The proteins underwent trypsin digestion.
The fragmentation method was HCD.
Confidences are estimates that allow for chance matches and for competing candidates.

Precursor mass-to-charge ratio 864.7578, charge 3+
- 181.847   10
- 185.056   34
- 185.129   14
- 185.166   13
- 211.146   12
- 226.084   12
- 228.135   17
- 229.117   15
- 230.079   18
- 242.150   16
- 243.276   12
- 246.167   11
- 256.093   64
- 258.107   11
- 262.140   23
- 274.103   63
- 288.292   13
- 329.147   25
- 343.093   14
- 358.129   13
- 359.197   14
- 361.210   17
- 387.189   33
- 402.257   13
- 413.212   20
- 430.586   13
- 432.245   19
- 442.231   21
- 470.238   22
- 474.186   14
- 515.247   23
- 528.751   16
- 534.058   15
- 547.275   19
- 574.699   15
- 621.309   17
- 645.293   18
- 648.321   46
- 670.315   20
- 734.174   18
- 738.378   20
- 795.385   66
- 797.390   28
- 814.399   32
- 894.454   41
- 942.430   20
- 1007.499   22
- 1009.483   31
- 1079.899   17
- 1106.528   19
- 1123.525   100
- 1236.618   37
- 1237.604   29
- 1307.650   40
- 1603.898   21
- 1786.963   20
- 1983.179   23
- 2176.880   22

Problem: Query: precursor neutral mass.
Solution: Mass (neutral) 2591.252 Da, computed as (m/z − 1.00728) × 3.

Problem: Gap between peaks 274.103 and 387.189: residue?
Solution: The match is leucine or isoleucine (L/I): gap 113.086, residue mass 113.084.

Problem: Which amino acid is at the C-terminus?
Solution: Lysine, written K.

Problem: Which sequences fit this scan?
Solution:
#1 DSAIQEAVQNASAAINDVFTDAVDK (firm)

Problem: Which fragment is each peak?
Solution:
m/z 185.056: b2-H2O
m/z 185.129: AI internal
m/z 228.135: VQ internal
m/z 230.079: ND internal
m/z 242.150: IQ internal
m/z 256.093: b3-H2O
m/z 258.107: QE internal
m/z 262.140: y2
m/z 274.103: b3
m/z 329.147: QEA internal
m/z 361.210: y3
m/z 387.189: b4
m/z 413.212: AVQN internal
m/z 432.245: y4
m/z 442.231: AIQE internal
m/z 515.247: b5
m/z 547.275: y5
m/z 648.321: y6
m/z 795.385: y7
m/z 814.399: b8
m/z 894.454: y8
m/z 1009.483: y9
m/z 1123.525: y10
m/z 1236.618: y11
m/z 1307.650: y12

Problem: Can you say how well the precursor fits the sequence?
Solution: The m/z should be 864.7523 in theory, so the error is +6.3 ppm.